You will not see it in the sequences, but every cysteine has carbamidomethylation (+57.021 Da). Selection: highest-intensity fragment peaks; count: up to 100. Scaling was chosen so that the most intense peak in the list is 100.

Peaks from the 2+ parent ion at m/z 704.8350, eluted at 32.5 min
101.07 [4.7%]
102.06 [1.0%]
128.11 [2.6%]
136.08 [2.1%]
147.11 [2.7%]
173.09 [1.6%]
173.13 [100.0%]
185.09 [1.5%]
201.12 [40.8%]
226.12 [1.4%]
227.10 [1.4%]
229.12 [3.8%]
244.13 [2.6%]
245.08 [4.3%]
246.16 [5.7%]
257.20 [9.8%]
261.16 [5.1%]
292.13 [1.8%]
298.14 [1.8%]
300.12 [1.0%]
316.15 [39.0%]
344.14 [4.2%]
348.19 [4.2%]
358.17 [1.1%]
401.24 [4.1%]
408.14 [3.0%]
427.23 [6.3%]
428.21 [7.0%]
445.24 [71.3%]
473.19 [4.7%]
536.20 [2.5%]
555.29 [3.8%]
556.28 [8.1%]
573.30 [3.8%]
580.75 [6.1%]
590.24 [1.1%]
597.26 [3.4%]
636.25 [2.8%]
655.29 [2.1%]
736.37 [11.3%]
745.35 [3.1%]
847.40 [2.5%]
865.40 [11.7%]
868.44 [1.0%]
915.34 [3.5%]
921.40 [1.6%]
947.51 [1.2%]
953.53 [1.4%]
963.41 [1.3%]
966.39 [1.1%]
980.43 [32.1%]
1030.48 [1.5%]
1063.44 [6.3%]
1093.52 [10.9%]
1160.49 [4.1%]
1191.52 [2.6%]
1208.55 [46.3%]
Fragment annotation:
imm(E)	102.06
imm(Y)	136.08
y1	147.11
a2	173.13
PS internal	185.09
b2	201.12
QP internal	226.12
DI internal	229.12
y2-17	244.13
DE internal	245.08
y2	261.16
YQ internal	292.13
b3-18	298.14
b3	316.15
DID internal	344.14
y3	348.19
DEY internal	408.14
y4-18	427.23
y4-17	428.21
y4	445.24
DIDE internal	473.19
DEYQ internal	536.20
y5-18	555.29
y5-17	556.28
y5	573.30
b6-18	655.29
y6	736.37
y7-18	847.40
y7	865.40
y8-17	963.41
y8	980.43
y9	1093.52
y10-17	1191.52
y10	1208.55
ID: TVDIDEYQPSNK
Estimated confidence: firm, 99%
Mods: none
Elemental formula: C60H93N15O24
Mass error: +2.6 ppm
Explained intensity: 86%
Backbone bonds with an ion: 10 of 11
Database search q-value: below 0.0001
Neutral mass: 1407.655 Da

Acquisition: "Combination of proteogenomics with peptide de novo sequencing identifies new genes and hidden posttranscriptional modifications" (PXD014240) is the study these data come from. The biological source of the sample is Sordaria macrospora. Conditions of this sample: strain: R19027 (wild type); genotype: wild type; genome: PRJNA391581; material: mycelium; time: 7 days; medium: BMM liquid medium; method: trypsin digestion, pH 8. The peptides result from digestion with trypsin.